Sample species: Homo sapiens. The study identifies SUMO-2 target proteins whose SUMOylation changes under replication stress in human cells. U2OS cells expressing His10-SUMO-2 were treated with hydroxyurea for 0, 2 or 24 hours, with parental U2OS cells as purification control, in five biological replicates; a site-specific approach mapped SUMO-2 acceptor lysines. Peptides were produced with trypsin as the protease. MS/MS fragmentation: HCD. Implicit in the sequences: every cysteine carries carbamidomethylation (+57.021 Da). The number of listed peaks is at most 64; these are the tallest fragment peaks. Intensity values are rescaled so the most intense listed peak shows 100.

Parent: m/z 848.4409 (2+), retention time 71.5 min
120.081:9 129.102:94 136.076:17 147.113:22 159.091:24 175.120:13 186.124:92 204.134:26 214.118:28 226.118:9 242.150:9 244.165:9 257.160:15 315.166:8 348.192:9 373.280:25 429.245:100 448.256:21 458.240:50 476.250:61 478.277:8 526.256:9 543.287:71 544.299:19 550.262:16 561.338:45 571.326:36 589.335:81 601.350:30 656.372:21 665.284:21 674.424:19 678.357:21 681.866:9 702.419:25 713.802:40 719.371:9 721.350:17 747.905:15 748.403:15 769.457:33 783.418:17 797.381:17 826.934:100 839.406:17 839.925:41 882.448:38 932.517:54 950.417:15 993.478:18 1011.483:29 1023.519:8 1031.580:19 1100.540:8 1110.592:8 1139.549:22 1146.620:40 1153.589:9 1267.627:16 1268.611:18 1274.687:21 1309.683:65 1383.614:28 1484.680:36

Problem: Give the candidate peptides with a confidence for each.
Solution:
1. (carb)-SAGKYDVYLINPQGK (0.99)

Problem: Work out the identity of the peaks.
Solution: 129.102 is y1-H2O, 136.076 is imm Y, 147.113 is y1, 186.124 is y2-H2O, 204.134 is y2, 257.160 is int AGK, 315.166 is y3-NH3, 429.245 is y4, 526.256 is y5-NH3, 543.287 is y5, 550.262 is b5, 656.372 is y6, 665.284 is b6, 747.905 is y13++, 748.403 is y13++ iso1, 769.457 is y7, 783.418 is y14++, 839.925 is p-NH3++, 932.517 is y8, 1031.580 is y9, 1146.620 is y10, 1153.589 is b10, 1267.627 is b11, 1309.683 is y11
Looks chimeric with: NVTDEQEGFAEGFVR (2+), giving 175.120 is y1, 214.118 is b2, 478.277 is y4, 678.357 is y6, 882.448 is y8, 1011.483 is y9, 1139.549 is y10, 1383.614 is y12